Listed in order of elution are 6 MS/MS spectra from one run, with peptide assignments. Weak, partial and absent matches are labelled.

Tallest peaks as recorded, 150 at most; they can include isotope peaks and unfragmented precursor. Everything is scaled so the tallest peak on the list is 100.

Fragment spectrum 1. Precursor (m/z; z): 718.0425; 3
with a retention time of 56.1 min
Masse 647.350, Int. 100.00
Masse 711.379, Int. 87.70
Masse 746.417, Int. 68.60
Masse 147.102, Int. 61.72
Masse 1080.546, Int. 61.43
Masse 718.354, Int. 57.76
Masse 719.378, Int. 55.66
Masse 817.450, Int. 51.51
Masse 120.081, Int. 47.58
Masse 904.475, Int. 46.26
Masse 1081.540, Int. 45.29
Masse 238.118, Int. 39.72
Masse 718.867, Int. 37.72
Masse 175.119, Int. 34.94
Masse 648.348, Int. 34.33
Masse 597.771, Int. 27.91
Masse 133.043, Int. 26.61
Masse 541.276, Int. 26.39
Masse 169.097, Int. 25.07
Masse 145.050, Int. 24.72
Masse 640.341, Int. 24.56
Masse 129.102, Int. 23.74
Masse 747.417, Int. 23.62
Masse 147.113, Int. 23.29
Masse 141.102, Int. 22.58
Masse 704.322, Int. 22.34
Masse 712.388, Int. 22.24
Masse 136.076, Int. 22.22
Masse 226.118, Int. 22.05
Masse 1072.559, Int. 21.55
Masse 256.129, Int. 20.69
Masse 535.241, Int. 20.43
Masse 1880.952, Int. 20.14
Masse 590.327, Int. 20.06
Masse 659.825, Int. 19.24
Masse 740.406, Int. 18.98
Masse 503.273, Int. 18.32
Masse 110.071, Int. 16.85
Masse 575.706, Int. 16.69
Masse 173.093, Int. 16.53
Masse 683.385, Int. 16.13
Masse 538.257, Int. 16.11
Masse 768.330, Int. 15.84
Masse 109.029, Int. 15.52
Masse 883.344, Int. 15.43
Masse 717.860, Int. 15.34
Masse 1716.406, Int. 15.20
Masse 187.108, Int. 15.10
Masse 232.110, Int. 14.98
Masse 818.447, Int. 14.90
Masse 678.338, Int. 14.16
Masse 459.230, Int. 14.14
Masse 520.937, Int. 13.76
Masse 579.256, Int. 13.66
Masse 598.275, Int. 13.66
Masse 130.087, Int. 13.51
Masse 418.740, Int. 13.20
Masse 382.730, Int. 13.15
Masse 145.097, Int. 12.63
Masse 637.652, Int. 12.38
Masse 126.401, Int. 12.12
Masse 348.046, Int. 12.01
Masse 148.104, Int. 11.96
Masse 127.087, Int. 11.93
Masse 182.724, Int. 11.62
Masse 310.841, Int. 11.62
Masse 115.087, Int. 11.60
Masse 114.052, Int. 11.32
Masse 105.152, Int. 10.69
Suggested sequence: RAPSEVAPASGGPASAVGSAAVSR (90%)
Interpreted peaks: 175.119 (y(1)), 226.118 (internal-GPA), 238.118 (internal-APS-H2O), 256.129 (internal-APS), 541.276 (b(5)), 590.327 (y(6)), 640.341 (b(6)), 647.350 (y(7)), 648.348 (y(7) iso1), 659.825 (b(15)-NH3²⁺), 683.385 (a(7)), 711.379 (b(7)), 712.388 (b(7) iso1), 746.417 (y(8)), 747.417 (y(8) iso1), 817.450 (y(9)), 818.447 (y(9) iso1), 904.475 (y(10)), 1080.546 (b(12)), 1081.540 (b(12) iso1)

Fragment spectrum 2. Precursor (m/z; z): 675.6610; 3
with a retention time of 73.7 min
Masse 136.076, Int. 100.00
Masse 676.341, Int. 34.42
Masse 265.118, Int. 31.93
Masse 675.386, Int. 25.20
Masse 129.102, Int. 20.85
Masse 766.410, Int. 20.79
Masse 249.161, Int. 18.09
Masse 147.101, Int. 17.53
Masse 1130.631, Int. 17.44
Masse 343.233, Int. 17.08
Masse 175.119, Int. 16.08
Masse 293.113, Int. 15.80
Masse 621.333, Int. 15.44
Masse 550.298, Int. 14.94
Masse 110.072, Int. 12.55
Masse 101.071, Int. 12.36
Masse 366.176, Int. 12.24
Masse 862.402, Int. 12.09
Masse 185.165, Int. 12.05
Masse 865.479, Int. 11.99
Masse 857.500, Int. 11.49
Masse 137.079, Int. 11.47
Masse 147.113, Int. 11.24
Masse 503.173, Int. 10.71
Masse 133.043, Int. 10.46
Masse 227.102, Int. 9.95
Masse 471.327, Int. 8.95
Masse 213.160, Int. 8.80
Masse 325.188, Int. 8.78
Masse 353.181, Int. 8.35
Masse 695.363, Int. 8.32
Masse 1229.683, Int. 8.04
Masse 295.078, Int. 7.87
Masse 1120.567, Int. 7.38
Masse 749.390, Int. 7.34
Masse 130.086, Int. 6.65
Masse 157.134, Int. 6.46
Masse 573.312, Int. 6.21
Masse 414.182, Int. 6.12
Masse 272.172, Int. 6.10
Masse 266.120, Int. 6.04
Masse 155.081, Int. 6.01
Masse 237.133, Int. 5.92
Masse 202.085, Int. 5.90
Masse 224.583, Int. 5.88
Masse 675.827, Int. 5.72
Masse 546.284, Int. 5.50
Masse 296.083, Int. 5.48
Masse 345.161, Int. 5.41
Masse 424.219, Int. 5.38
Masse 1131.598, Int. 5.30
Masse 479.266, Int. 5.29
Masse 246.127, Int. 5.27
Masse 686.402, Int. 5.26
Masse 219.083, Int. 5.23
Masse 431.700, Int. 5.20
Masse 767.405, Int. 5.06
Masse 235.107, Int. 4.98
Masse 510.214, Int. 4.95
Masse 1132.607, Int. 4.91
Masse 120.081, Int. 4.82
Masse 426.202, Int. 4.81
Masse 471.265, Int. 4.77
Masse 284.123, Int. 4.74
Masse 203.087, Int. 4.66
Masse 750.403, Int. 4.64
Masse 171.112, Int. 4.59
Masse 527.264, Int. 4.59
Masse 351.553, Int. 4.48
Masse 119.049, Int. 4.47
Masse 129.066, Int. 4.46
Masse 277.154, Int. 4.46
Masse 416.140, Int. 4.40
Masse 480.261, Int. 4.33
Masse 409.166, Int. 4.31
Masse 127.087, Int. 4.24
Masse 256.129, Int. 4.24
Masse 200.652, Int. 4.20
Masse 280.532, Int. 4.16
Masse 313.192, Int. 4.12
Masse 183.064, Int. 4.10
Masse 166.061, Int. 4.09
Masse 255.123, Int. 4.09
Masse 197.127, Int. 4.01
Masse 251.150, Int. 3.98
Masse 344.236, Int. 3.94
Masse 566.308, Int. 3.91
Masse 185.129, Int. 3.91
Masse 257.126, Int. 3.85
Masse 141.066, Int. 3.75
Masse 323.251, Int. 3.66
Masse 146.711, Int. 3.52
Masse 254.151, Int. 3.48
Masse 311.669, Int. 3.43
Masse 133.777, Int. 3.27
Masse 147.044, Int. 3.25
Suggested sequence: YESDDNAVC[Carbamidomethyl]IDTGIKPVK as its M+1 isotope (90%)
Interpreted peaks: 129.102 (y(1)-H2O), 130.086 (y(1)-NH3), 133.043 (C(cam) immonium), 136.076 (Y immonium), 137.079 (Y immonium iso1), 147.113 (y(1)), 265.118 (a(2)), 266.120 (a(2) iso1), 293.113 (b(2)), 343.233 (y(3)), 344.236 (y(3) iso1), 416.140 (internal-DDNA), 471.327 (y(4)), 857.500 (y(8)), 1130.631 (y(10)), 1229.683 (y(11))

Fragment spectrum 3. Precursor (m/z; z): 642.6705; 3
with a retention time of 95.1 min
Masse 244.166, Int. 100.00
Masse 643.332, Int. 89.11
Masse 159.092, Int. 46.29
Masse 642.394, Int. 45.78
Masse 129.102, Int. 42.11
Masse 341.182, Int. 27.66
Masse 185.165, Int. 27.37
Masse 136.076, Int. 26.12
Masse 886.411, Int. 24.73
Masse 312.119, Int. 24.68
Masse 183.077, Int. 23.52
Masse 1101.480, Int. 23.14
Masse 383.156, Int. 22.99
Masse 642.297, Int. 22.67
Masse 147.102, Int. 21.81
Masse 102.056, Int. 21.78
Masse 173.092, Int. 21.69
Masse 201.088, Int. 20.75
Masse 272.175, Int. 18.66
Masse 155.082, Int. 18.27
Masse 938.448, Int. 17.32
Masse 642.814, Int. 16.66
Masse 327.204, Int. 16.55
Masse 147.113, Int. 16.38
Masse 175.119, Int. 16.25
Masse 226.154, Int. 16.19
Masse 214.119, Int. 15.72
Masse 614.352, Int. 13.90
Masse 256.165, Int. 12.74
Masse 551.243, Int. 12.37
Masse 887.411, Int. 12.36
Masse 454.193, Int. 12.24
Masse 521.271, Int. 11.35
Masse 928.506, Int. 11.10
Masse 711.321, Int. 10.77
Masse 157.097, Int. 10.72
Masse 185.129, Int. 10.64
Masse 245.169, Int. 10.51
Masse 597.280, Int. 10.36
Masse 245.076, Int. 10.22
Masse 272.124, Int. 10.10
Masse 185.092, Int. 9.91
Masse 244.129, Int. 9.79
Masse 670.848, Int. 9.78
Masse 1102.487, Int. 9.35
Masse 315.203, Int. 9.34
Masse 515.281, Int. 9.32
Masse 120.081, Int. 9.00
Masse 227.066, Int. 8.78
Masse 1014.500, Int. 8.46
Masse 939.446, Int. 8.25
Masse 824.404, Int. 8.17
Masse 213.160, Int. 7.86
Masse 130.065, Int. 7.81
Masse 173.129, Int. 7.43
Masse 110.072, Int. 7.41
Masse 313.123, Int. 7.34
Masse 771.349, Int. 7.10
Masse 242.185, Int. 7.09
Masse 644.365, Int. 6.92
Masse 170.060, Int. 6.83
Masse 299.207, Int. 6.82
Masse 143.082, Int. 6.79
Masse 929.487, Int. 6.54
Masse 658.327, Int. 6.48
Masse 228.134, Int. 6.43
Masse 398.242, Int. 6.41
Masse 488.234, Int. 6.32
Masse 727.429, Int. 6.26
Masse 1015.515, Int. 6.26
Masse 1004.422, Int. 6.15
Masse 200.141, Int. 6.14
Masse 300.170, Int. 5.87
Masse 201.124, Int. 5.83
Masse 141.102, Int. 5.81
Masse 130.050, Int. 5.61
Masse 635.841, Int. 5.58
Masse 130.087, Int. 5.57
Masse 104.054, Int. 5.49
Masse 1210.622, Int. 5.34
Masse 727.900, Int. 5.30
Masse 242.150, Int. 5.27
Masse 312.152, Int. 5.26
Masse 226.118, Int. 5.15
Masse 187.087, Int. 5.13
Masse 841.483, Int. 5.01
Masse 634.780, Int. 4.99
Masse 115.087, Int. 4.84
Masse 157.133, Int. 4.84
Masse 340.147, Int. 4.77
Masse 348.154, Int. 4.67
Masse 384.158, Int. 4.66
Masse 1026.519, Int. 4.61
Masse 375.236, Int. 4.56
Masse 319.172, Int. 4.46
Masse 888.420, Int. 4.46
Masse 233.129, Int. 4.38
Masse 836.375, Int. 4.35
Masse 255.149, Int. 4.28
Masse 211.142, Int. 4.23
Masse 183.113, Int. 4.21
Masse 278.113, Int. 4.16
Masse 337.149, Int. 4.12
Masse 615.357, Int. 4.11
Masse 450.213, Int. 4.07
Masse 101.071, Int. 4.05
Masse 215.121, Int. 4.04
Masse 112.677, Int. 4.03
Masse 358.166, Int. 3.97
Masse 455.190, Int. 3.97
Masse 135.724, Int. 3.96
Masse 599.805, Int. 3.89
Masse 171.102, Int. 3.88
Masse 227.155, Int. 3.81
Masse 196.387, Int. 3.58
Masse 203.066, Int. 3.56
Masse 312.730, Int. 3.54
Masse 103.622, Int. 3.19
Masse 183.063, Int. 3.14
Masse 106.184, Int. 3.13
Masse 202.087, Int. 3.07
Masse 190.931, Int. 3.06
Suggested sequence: EAEAALAAALKPSVDEDPK as its M+1 isotope (90%)
Interpreted peaks: 102.056 (a(1)), 129.102 (y(1)-H2O), 130.087 (y(1)-NH3), 147.113 (y(1)), 173.092 (a(2)), 183.077 (b(2)-H2O), 201.088 (b(2)), 214.119 (internal-AAA), 215.121 (internal-AAA iso1), 226.154 (y(2)-H2O), 227.155 (y(2)-H2O iso1), 244.166 (y(2)), 245.169 (y(2) iso1), 256.165 (internal-AAL), 272.124 (internal-AEA), 312.119 (b(3)-H2O), 313.123 (b(3)-H2O iso1), 327.204 (internal-AALA), 341.182 (y(3)-H2O), 383.156 (b(4)-H2O), 384.158 (b(4)-H2O iso1), 454.193 (b(5)-H2O), 488.234 (y(4)), 670.848 (y(13)²⁺), 771.349 (y(7)-H2O), 886.411 (y(8)), 887.411 (y(8) iso1), 888.420 (y(8) iso2), 1014.500 (y(9))

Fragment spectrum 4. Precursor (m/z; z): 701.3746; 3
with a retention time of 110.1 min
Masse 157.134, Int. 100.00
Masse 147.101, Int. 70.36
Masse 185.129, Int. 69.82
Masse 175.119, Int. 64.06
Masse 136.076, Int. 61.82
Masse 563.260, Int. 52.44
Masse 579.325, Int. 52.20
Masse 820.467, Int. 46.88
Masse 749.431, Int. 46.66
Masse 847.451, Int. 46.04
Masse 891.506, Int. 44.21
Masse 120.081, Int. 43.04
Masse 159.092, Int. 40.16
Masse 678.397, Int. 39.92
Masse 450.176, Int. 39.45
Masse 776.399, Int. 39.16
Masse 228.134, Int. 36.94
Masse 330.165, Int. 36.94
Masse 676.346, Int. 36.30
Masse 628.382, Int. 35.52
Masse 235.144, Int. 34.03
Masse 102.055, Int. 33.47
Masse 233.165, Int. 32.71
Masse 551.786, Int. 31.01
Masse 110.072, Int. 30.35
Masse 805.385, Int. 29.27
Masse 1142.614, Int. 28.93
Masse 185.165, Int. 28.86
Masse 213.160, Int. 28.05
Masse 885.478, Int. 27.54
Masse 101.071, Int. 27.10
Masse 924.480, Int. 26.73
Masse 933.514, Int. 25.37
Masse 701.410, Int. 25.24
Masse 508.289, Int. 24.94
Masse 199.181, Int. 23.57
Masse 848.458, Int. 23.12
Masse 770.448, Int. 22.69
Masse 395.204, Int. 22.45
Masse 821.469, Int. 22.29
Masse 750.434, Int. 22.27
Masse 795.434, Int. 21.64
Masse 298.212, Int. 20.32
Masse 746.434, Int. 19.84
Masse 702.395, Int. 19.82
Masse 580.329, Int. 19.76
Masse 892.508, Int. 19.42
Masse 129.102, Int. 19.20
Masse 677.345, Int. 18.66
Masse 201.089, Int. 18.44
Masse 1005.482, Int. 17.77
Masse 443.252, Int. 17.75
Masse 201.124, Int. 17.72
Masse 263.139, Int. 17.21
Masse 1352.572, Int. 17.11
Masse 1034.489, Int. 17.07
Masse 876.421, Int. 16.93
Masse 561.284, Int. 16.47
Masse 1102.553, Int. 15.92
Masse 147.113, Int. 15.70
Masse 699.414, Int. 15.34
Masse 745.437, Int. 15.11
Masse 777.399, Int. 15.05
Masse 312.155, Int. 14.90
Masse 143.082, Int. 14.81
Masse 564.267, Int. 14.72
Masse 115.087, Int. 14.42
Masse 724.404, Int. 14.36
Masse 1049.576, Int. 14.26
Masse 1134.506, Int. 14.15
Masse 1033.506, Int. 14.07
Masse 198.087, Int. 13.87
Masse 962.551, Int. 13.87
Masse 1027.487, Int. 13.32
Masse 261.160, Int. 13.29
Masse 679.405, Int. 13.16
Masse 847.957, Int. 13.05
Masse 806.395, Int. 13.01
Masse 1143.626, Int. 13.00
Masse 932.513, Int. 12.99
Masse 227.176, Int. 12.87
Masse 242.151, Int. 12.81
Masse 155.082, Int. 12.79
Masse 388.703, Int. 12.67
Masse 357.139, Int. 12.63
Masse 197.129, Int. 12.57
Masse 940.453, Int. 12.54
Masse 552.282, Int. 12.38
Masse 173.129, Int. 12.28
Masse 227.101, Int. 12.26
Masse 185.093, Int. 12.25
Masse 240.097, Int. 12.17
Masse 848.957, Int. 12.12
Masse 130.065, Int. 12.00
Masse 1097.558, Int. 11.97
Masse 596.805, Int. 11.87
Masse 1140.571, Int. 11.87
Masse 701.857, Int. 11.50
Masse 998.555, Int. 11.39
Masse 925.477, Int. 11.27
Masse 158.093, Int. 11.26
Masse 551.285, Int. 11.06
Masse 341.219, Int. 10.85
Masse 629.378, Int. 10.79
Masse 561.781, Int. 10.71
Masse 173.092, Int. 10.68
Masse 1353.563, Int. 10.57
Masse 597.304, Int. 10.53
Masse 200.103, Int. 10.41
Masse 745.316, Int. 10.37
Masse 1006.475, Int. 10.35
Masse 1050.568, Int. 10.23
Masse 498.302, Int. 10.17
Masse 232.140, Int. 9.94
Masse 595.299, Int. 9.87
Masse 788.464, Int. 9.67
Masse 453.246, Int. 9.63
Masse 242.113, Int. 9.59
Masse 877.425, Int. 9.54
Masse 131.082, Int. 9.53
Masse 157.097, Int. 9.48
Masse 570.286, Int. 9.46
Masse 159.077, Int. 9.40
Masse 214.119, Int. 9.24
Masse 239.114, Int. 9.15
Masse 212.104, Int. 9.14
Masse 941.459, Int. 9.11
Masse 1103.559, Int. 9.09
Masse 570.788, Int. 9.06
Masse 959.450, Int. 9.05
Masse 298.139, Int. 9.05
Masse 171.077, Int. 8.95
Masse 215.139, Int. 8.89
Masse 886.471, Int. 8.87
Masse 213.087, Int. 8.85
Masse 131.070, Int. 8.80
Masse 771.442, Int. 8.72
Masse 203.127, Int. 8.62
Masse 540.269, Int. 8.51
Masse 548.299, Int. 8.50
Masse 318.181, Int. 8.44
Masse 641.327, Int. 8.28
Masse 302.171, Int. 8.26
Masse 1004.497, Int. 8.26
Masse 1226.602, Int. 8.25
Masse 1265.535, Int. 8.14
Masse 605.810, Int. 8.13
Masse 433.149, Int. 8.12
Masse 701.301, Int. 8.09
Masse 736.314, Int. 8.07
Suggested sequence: LDRLPEAEQSAAAAVALYGR as its M+1 isotope (99%)
Interpreted peaks: 101.071 (Q immonium), 102.055 (E immonium), 136.076 (Y immonium), 158.093 (y(1)-NH3), 175.119 (y(1)), 201.124 (a(2)), 214.119 (internal-AAA), 232.140 (y(2)), 242.151 (internal-AAV), 298.139 (internal-PEA), 395.204 (y(3)), 498.302 (b(4)), 508.289 (y(4)), 561.284 (b(10)-H2O²⁺), 561.781 (b(10)-H2O²⁺ iso1), 570.286 (b(10)²⁺), 570.788 (b(10)²⁺ iso1), 579.325 (y(5)), 580.329 (y(5) iso1), 596.805 (b(11)-H2O²⁺), 597.304 (b(11)-H2O²⁺ iso1), 605.810 (b(11)²⁺), 641.327 (b(12)²⁺), 678.397 (y(6)), 679.405 (y(6) iso1), 724.404 (b(6)), 749.431 (y(7)), 750.434 (y(7) iso1), 795.434 (b(7)), 820.467 (y(8)), 821.469 (y(8) iso1), 891.506 (y(9)), 892.508 (y(9) iso1), 924.480 (b(8)), 925.477 (b(8) iso1), 962.551 (y(10)), 1049.576 (y(11))

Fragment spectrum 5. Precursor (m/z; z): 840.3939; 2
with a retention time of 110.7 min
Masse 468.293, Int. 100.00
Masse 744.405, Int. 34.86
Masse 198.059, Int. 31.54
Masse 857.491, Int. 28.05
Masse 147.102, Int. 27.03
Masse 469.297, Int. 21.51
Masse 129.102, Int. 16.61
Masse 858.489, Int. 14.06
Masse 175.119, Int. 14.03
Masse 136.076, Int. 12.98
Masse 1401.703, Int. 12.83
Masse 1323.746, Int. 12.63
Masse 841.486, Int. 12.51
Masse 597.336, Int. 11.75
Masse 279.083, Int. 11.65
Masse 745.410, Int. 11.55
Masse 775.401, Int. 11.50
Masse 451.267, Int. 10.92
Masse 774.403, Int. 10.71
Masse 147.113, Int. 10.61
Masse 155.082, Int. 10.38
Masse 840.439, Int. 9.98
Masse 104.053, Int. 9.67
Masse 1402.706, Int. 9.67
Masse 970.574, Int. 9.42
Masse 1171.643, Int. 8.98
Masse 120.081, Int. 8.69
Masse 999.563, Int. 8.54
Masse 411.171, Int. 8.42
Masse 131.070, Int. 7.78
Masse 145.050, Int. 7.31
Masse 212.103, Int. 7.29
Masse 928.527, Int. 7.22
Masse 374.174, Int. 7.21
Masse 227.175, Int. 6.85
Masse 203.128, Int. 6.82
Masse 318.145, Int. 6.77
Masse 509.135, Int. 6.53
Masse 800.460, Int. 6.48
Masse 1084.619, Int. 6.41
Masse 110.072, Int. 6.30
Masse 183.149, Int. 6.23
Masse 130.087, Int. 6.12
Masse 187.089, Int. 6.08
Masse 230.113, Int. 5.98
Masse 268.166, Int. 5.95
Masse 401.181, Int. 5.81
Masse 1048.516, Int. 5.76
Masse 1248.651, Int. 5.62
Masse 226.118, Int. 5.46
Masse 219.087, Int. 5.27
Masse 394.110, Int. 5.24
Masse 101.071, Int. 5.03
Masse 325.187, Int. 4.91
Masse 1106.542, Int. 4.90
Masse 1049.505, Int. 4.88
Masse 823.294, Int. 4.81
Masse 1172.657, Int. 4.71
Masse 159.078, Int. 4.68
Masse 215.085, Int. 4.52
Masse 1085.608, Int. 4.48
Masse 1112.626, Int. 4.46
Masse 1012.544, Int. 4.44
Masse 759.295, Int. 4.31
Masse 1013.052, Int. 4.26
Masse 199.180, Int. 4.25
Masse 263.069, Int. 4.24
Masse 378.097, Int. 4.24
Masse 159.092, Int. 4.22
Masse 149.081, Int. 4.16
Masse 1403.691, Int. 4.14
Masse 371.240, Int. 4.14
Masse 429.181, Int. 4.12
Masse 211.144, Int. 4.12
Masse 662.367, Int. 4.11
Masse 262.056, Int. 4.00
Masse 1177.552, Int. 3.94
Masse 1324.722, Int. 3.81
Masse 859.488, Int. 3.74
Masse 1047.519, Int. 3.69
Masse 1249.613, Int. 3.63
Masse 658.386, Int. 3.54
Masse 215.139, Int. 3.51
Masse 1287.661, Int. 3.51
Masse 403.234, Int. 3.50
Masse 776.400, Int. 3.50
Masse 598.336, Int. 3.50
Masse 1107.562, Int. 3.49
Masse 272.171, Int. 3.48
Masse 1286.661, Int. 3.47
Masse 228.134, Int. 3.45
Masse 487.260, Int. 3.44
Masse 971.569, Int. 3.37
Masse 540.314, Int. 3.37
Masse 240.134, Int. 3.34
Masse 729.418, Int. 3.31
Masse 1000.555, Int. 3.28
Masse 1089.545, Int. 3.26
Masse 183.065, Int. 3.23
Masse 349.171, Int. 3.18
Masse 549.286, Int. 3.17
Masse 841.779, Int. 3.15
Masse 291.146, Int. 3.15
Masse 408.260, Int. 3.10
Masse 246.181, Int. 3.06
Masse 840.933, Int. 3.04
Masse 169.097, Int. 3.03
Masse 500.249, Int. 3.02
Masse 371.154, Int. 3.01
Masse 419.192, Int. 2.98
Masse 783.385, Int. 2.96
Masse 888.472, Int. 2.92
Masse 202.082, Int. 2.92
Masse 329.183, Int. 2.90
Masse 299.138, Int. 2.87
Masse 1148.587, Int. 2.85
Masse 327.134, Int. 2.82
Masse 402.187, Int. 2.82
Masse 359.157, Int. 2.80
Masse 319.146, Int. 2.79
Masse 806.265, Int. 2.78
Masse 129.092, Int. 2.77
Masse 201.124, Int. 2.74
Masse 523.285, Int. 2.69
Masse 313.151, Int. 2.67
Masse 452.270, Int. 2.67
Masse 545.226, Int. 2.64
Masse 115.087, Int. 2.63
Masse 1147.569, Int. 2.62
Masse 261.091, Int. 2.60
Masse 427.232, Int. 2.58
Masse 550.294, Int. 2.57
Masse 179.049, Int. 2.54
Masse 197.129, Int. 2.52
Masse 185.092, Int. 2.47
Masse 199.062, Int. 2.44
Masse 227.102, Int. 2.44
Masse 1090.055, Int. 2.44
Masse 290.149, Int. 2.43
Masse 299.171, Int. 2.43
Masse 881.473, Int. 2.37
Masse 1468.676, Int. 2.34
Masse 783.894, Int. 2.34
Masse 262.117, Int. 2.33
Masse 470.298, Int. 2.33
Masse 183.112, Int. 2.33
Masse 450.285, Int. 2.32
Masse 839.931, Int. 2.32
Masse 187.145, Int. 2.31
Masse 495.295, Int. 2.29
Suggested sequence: MM[Oxidation]DDSNLIFEPPVR (70%); else M[Oxidation]MDDSNLIFEPPVR (25%)
Localization is not certain.
Interpreted peaks for the first candidate: 104.053 (M immonium), 120.081 (F immonium), 175.119 (y(1)), 215.085 (b(2)-CH4SO), 279.083 (b(2)), 371.240 (y(3)), 374.174 (internal-FEP), 378.097 (internal-M[Oxidation]DD), 394.110 (b(3)), 450.285 (y(4)-H2O), 451.267 (y(4)-NH3), 452.270 (y(4)-NH3 iso1), 468.293 (y(4)), 469.297 (y(4) iso1), 470.298 (y(4) iso2), 509.135 (b(4)), 597.336 (y(5)), 598.336 (y(5) iso1), 744.405 (y(6)), 745.410 (y(6) iso1), 759.295 (b(7)-CH4SO), 806.265 (b(7)-NH3), 823.294 (b(7)), 857.491 (y(7)), 858.489 (y(7) iso1), 859.488 (y(7) iso2), 970.574 (y(8)), 971.569 (y(8) iso1), 1084.619 (y(9)), 1171.643 (y(10)), 1286.661 (y(11)), 1287.661 (y(11) iso1), 1401.703 (y(12)), 1402.706 (y(12) iso1)

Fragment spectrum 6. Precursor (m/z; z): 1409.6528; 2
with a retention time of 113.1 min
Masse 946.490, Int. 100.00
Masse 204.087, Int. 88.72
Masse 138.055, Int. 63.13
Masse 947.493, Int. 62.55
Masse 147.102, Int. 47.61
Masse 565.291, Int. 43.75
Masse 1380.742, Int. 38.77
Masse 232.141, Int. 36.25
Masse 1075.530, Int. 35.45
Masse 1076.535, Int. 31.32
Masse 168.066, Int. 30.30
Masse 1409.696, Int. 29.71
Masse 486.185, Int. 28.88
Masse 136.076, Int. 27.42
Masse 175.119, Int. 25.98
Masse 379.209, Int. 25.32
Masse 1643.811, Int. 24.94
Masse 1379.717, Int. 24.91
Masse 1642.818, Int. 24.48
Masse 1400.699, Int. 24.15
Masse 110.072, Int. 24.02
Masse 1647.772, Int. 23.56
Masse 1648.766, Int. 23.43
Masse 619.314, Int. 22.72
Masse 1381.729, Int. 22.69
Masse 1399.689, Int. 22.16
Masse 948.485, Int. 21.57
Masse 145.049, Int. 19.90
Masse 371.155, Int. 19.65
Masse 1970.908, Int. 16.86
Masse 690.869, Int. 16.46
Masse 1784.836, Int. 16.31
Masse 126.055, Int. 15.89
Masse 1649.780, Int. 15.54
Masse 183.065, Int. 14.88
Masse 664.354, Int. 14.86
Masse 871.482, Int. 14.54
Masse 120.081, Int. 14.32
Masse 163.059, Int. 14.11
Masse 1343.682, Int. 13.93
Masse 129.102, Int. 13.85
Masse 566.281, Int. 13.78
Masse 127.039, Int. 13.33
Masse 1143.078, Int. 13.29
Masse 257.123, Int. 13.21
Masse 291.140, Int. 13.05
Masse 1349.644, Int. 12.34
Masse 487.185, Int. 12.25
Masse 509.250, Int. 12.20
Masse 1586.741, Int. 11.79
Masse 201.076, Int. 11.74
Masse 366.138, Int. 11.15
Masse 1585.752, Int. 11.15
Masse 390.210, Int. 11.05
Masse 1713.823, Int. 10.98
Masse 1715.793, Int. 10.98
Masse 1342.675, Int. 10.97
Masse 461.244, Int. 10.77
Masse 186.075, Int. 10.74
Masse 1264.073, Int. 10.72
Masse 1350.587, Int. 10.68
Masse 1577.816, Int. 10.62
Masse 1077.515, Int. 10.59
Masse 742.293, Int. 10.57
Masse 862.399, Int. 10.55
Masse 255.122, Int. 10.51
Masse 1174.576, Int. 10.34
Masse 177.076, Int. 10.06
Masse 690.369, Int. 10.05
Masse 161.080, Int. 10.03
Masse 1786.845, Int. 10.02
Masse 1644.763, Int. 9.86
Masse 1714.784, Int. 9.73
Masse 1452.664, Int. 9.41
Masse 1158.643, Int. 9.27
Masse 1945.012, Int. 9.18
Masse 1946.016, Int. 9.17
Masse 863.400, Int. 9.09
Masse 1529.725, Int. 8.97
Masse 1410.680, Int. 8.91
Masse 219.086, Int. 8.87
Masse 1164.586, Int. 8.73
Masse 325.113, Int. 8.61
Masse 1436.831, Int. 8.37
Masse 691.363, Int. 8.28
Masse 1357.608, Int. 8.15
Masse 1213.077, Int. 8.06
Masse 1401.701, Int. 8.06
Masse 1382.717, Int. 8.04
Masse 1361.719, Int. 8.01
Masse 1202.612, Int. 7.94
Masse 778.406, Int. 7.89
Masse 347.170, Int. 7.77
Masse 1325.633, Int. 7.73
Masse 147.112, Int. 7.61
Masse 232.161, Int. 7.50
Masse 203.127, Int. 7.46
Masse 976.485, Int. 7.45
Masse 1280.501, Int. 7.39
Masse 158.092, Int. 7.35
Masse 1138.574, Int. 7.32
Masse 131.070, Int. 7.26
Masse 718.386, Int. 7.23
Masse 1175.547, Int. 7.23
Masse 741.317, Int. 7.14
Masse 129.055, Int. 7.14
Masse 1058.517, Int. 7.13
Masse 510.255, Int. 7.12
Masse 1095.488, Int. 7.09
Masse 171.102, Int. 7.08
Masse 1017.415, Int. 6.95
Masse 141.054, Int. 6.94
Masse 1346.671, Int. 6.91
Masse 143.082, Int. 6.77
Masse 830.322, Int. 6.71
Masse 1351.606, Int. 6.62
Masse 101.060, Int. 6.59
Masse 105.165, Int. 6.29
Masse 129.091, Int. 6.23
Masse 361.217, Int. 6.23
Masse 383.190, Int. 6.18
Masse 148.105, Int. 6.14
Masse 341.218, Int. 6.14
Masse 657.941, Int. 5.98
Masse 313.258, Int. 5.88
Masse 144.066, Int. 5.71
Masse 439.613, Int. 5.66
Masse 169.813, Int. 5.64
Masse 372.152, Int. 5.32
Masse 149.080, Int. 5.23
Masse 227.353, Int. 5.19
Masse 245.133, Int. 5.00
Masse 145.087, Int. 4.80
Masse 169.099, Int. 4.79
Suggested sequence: AGYPSGEDAGGAAAGGEGPAVEPANVWFGR as its M+1 isotope (90%)
Interpreted peaks: 120.081 (F immonium), 136.076 (Y immonium), 158.092 (y(1)-NH3), 175.119 (y(1)), 232.141 (y(2)), 257.123 (internal-AGGA), 371.155 (internal-PSGE), 379.209 (y(3)), 486.185 (internal-PSGED), 487.185 (internal-PSGED iso1), 565.291 (y(4)), 664.354 (y(5)), 778.406 (y(6)), 830.322 (b(9)-H2O), 946.490 (y(8)), 947.493 (y(8) iso1), 976.485 (y(21)-H2O²⁺), 1058.517 (y(9)-NH3), 1075.530 (y(9)), 1076.535 (y(9) iso1), 1342.675 (y(12)), 1343.682 (y(12) iso1), 1399.689 (y(13)), 1400.699 (y(13) iso1), 1401.701 (y(13) iso2), 1585.752 (y(15)), 1642.818 (y(16)), 1643.811 (y(16) iso1), 1713.823 (y(17)), 1784.836 (y(18))

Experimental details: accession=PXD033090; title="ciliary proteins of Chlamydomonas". Organism: Chlamydomonas reinhardtii. Experimental condition: strain: 21gr (CC-1690, mt+); genotype: wild type; material: cilia. Digested with trypsin. Fragmentation: HCD; instrument: Q Exactive HF.